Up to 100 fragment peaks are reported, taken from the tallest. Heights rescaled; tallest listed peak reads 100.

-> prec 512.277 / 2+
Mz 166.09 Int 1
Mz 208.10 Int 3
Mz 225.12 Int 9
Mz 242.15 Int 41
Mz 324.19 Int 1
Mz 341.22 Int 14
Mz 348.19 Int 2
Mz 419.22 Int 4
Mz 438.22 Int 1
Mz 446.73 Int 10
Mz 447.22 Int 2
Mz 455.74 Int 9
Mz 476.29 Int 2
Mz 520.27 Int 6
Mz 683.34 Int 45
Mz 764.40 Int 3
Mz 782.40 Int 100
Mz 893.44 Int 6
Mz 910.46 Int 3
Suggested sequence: IQVYTANSK
Match confidence: 99%
Modified residues: none
Formula: C45H74N12O15
Calculated mass: 1022.5397 Da
Share of listed intensity explained: 97%
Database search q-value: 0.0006
Protein match: Serine-repeat antigen protein 6 (SERA6, Q9TY96)
Protein's organism: Plasmodium falciparum
Measured neutral mass: 1022.539 Da
Specificity: one end was not made by the enzyme
Assigned peaks: 225.12 -> b2-NH3+ | 242.15 -> b2+ | 324.19 -> b3-NH3+ | 341.22 -> b3+ | 348.19 -> y3+ | 419.22 -> y4+ | 446.73 -> y8-H2O++ | 447.22 -> y8-NH3++ | 455.74 -> y8++ | 520.27 -> y5+ | 683.34 -> y6+ | 764.40 -> y7-H2O+ | 782.40 -> y7+ | 893.44 -> y8-NH3+ | 910.46 -> y8+

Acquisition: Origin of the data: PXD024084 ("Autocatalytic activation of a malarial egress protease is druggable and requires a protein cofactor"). Organism: Plasmodium falciparum 3D7. The study examines how the malaria parasite egress protease SERA6 is activated at egress. Internally HA-tagged SERA6 (SERA6-mTAP) was immunoprecipitated from schizonts sampled over the course of egress. Coomassie-stained gel bands were analysed by peptide mapping to define the processed SERA6 species and co-purifying proteins. Experimental condition: material: schizonts (in human erythrocytes); extract: anti-HA immunoprecipitate, SDS-PAGE gel band; fraction: gel band A. Proteins were cut into peptides with trypsin. The instrument was Orbitrap Fusion Lumos, and the fragmentation method was CID.